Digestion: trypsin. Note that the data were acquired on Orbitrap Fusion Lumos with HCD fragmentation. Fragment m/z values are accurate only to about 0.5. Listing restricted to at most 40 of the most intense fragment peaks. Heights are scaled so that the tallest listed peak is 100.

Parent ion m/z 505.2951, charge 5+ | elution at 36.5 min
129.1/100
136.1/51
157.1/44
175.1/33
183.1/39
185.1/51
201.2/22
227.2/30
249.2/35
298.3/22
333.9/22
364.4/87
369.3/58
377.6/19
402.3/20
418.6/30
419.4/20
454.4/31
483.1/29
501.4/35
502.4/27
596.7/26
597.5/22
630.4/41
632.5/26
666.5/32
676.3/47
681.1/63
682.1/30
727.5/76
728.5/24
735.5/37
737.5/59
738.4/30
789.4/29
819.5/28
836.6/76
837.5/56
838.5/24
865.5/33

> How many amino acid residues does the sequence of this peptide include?
Residue count: 23.

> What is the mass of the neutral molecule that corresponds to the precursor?
2521.439 Da, the result of (m/z minus 1.00728) times 5.

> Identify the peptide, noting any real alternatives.
SPIPIRVEAAQPAVEKPEIKPPR
Reliability: high

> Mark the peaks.
836.6 is y7, 681.1 is y12²⁺, 369.3 is y3, 185.1 is b2, 676.3 is b19³⁺, 157.1 is a2 or y1-H2O, 630.4 is b12²⁺, 249.2 is y4²⁺, 175.1 is y1, 454.4 is y12³⁺, 819.5 is y7-NH3, 632.5 is y11²⁺, 298.3 is b3

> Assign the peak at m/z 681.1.
What appears at m/z 681.1 is y12²⁺, namely the last 12 residues (PAVEKPEIKPPR), charge 2+.

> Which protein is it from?
Erythrocyte membrane protein band 4.1 like 4b (Epb41l4b, A2ALK6), residues 645 to 667.

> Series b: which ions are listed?
b2, b3, b12 and b19.

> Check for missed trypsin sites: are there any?
Missed after R6; count 1.